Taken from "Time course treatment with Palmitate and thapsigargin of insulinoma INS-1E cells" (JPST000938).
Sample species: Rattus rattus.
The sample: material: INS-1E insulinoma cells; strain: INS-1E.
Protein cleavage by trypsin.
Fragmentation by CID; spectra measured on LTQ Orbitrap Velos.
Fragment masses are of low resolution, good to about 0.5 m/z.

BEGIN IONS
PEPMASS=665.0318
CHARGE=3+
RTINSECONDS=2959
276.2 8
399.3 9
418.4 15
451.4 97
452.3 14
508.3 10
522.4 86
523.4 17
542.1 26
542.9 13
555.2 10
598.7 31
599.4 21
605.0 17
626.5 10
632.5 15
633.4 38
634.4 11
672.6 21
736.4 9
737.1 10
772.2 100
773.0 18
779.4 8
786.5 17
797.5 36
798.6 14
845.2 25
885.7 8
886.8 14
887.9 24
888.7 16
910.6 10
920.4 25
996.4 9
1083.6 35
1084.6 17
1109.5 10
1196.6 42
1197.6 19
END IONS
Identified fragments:
ion	m/z
y1	451.4
y2	522.4
y4	797.5
y4^2	399.3
y5	910.6
b1	418.4
b6	920.4
b7	1083.6
b8	1196.6
b8^2	598.7
b9^2	672.6
b11^2	772.2
y3-H2O	632.5
y3-NH3	633.4
y11-H2O^2 or y4-H2O	779.4
y1 isotope	452.3
y2 isotope	523.4
y3-NH3 isotope	634.4
y4 isotope	798.6
b7 isotope	1084.6
b8 isotope	1197.6
Shortlist:
  [iTRAQ8plex]-LSDGNEYLFQAK[iTRAQ8plex] - 99%
Mods: an iTRAQ 8-plex tag on the N-terminus and an iTRAQ 8-plex tag on K12 | Molecular formula: C76[13C]14H141N21[15N]2O27 | Monoisotopic mass: 1992.0778 Da | Intensity explained: 71% | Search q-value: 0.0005 | Source protein: Spectrin beta chain (Sptbn1, A6JQC5) | Location: 2278-2289 | Neutral mass: 1992.074 Da | Residues whose order the peaks leave open: S2-E6